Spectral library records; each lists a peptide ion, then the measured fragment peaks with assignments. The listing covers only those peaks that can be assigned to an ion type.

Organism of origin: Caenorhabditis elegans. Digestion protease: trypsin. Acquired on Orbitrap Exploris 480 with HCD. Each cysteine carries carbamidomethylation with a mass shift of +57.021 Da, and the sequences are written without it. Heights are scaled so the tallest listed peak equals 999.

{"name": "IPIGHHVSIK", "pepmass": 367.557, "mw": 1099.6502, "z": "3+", "peaks": [[890.513, 141, "y8"], [777.430, 551, "y7"], [583.357, 245, "y5"], [542.283, 149, "int PIGHH"], [518.311, 261, "b5"], [494.287, 639, "y9(2+)"], [445.762, 432, "y8(2+)"], [431.213, 101, "int GHHV"], [405.223, 312, "int PIGH"], [389.221, 443, "y7(2+)"], [360.709, 183, "y6(2+)"], [347.229, 166, "y3"], [329.861, 845, "y9(3+)"], [292.180, 203, "y5(2+)"], [260.196, 119, "y2"], [211.143, 177, "b2"], [183.148, 950, "a2"], [147.112, 698, "y1"], [130.086, 505, "y1-17"], [129.102, 999, "y1-18"]]}
Estimated confidence: 99%

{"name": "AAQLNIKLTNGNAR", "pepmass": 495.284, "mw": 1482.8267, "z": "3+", "peaks": [[873.484, 565, "y8"], [745.390, 999, "y7"], [671.386, 238, "y12(2+)"], [662.873, 779, "y12-17(2+)"], [632.308, 795, "y6"], [607.351, 450, "y11(2+)"], [550.813, 454, "y10(2+)"], [531.262, 393, "y5"], [437.246, 525, "y8(2+)"], [271.139, 282, "b3"], [246.155, 564, "y2"], [175.118, 945, "y1"], [143.081, 538, "b2"]]}
Estimated confidence: 99%

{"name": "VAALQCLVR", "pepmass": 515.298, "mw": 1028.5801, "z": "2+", "peaks": [[930.512, 478, "y8"], [859.477, 995, "y7"], [788.439, 542, "y6"], [675.358, 843, "y5"], [658.331, 77, "y5-17"], [547.300, 403, "y4"], [394.724, 107, "y6(2+)"], [387.270, 77, "y3"], [355.233, 38, "b4"], [338.183, 75, "y5(2+)"], [327.238, 56, "a4"], [313.186, 42, "int ALQ"], [274.187, 91, "y2"], [256.164, 37, "int AAL"], [242.149, 495, "b3"], [213.159, 267, "int LV"], [185.164, 999, "int LV-28"], [185.128, 83, "int AL"], [175.118, 286, "y1"], [171.112, 851, "b2"], [157.133, 222, "int AL-28"], [143.117, 606, "a2"]]}
Estimated confidence: 99%

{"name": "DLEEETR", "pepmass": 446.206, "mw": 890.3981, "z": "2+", "peaks": [[663.291, 591, "y5"], [645.276, 127, "y5-18"], [534.248, 266, "y4"], [516.245, 42, "y4-18"], [405.209, 100, "y3"], [276.166, 167, "y2"], [259.140, 31, "y2-17"], [229.116, 154, "b2"], [201.122, 999, "a2"], [175.118, 123, "y1"]]}
Estimated confidence: 99%